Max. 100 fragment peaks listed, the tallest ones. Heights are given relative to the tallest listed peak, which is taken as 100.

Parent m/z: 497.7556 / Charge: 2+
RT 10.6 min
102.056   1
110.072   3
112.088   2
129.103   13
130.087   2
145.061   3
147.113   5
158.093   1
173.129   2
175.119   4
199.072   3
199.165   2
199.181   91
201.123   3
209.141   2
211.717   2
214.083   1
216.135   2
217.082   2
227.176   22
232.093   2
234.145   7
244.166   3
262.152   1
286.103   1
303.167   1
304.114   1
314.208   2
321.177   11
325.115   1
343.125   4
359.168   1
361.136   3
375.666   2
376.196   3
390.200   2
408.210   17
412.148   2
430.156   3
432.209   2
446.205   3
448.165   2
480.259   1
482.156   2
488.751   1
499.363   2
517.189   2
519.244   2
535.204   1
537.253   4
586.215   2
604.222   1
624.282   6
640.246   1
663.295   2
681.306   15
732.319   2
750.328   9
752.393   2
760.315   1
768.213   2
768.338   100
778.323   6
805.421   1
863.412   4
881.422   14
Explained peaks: 147.113 = y1, 234.145 = y2, 321.177 = y3, 408.210 = y4, 537.253 = y5, 624.282 = y6, 681.306 = y7, 768.338 = y8, 881.422 = y9, 227.176 = b2, 314.208 = b3, 129.103 = y1-H2O, 130.087 = y1-NH3, 216.135 = y2-H2O, 303.167 = y3-H2O, 390.200 = y4-H2O, 519.244 = y5-H2O, 663.295 = y7-H2O, 750.328 = y8-H2O, 375.666 = y8-H2O(2+), 863.412 = y9-H2O, 432.209 = y9-H2O(2+), 199.181 = a2, 488.751 = precursor-H2O(2+), 145.061 = int(SG), 173.129 = int(LS-CO), 199.072 = int(SE-H2O), 201.123 = int(LS), 214.083 = int(SGS-H2O), 217.082 = int(SE), 232.093 = int(SGS), 286.103 = int(SES-H2O), 304.114 = int(SES), 361.136 = int(SGSE), 102.056 = Imm-E
Assignment: LLSGSESSSK
Assignment confidence: high
Other contenders: -
Modifications: none; Molecular formula: C40H71N11O18; Calculated mass: 993.4979 Da; Error: -1.2 ppm; Bond coverage: 9 of 9; From protein: Protein FAM133B (FAM133B, Q5BKY9); Residues: 80-89; Precursor neutral mass: 993.497 Da

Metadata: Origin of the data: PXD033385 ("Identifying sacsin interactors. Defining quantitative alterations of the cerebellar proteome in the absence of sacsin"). Species listed for the study: Homo sapiens and Mus musculus. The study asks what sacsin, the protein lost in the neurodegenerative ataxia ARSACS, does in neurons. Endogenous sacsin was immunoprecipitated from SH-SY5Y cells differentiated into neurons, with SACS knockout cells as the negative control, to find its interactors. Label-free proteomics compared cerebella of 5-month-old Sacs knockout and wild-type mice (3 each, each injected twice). Experimental condition: strain: SH-SY5Y; material: SH-SY5Y cells differentiated into neurons; genotype: SACS knockout; treatment: anti-sacsin immunoprecipitation; extract: sacsin immunoprecipitation eluate; method: Q Exactive HF. The enzyme used for digestion was trypsin. The spectra were recorded with HCD fragmentation.